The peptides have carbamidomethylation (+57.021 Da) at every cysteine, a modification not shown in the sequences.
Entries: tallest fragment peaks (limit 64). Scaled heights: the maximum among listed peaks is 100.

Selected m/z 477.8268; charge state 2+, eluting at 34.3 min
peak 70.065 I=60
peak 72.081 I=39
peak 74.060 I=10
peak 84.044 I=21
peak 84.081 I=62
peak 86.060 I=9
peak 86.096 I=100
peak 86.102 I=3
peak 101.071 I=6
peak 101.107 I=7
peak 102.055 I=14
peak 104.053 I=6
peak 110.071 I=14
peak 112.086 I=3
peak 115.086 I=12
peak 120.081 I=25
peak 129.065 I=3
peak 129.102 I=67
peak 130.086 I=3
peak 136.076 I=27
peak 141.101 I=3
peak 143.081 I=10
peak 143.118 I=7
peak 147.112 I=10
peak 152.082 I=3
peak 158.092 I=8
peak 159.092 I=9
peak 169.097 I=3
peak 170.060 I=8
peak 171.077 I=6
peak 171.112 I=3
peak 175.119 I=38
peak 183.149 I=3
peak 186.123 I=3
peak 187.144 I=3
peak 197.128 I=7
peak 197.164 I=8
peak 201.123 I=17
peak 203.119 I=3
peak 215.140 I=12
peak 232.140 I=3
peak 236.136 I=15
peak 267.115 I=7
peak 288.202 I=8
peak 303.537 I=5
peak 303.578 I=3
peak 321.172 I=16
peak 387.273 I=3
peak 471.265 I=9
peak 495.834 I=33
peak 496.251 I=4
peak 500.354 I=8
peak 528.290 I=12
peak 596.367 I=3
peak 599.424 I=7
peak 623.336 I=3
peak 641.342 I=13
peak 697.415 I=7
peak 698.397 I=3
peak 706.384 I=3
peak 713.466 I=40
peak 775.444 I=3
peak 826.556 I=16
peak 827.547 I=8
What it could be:
- KINVIVLR | 99%
Modified residues: none
Formula: C44H83N13O10
Error: +0.5 ppm
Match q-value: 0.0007
Protein: Extracellular matrix protein 2 (ECM2, O94769)
Protein positions: 510-517
Taxon: Homo sapiens
Measured neutral mass: 953.639 Da
Labelled peaks: 175.12 y1, 288.20 y2, 387.27 y3, 500.35 y4, 599.42 y5, 713.47 y6, 826.56 y7, 158.09 y1-NH3, 101.11 a1, 72.08 Imm-V, 84.08 Imm-K-NH3, 86.10 Imm-L/I, 112.09 Imm-R-NH3

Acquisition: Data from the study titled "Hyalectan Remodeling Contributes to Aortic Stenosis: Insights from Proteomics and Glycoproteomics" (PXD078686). Biological source: Homo sapiens. Experimental condition: material: aortic valve leaflet; extract: 4 M guanidine hydrochloride extract (core matrisome), deglycosylated. Enzymatic digestion was performed using trypsin. Recorded with HCD fragmentation (instrument: Q Exactive HF).